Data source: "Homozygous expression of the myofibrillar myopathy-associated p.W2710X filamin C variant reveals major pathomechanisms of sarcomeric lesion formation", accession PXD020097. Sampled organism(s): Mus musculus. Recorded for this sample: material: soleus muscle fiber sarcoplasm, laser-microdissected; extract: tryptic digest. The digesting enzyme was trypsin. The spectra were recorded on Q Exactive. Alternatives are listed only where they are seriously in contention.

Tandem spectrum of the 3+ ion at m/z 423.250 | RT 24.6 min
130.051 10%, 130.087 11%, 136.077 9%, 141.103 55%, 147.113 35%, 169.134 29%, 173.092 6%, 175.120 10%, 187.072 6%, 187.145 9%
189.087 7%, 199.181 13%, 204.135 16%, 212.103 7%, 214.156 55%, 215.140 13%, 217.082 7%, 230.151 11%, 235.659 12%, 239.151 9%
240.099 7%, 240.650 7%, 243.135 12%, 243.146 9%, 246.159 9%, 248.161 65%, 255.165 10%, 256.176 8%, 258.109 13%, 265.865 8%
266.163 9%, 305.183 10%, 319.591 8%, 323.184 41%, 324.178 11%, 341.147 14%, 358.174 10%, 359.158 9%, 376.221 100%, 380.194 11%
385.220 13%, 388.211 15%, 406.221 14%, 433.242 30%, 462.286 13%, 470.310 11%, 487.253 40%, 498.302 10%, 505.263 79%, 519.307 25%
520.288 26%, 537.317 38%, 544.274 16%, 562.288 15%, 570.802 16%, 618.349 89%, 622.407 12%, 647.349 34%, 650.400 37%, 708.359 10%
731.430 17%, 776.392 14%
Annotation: y(1)-NH3+ 130.087 | y(1)+ 147.113 | internal AT 173.092 | internal EG 187.072 | internal TL-CO 187.145 | internal TL 215.140 | y(2)-H2O+ 230.151 | internal EGA-H2O 240.099 | internal IE 243.135 | y(2)+ 248.161 | internal EGA 258.109 | b(2)+ 323.184 | internal EGAT 359.158 | y(4)+ 376.221 | b(3)-H2O+ 406.221 | y(5)-H2O+ 487.253 | y(5)+ 505.263 | b(4)-H2O+ 519.307 | b(4)-NH3+ 520.288 | b(4)+ 537.317 | y(6)+ 618.349 | a(5)+ 622.407 | b(5)+ 650.400 | y(7)+ 731.430
Proposed sequence: (cam)-KHTLIIEGATK (confidence 0.65) or KH(cam)TLIIEGATK (confidence 0.05)
The site of the modification is ambiguous.